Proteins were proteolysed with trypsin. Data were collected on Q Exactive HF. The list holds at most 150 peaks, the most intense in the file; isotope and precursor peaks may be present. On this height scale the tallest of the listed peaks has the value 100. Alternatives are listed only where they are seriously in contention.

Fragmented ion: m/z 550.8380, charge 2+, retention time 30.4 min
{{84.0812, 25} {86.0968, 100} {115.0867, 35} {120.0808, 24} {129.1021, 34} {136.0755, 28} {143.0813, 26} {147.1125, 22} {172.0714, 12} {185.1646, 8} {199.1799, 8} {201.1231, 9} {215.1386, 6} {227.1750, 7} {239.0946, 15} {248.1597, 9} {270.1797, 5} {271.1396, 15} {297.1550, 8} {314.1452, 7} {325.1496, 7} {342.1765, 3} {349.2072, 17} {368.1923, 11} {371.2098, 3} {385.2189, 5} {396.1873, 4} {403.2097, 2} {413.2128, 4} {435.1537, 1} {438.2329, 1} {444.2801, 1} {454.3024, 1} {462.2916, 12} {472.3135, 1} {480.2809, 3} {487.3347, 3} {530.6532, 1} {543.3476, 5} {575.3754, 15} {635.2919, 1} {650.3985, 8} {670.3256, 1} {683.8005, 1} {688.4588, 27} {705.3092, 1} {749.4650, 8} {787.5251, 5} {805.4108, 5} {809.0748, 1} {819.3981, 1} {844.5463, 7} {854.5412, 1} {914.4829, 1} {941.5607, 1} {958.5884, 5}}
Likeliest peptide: AANGVIIITTK
Conf.: 99%
Molecular formula: C49H89N13O15 | Calculated mass: 1099.6601 Da | Mass error: +1.2 ppm | Cleavages seen: 9 of 10 | Order taken from the database: none
Fragment annotation:
  147.1125 y1
  248.1597 y2
  349.2072 y3
  462.2916 y4
  575.3754 y5
  688.4588 y6
  787.5251 y7
  844.5463 y8
  958.5884 y9
  143.0813 b2
  314.1452 b4
  413.2128 b5
  129.1021 y1-H2O
  444.2801 y4-H2O
  941.5607 y9-NH3
  396.1873 b5-NH3
  115.0867 a2
  385.2189 a5
  172.0714 int(NG)
  199.1799 int(II-CO)
  215.1386 int(IT)
  227.1750 int(II)
  270.1797 int(GVI)
  271.1396 int(NGV)
  342.1765 int(ANGV)
  84.0812 imm. K-NH3
  86.0968 imm. L/I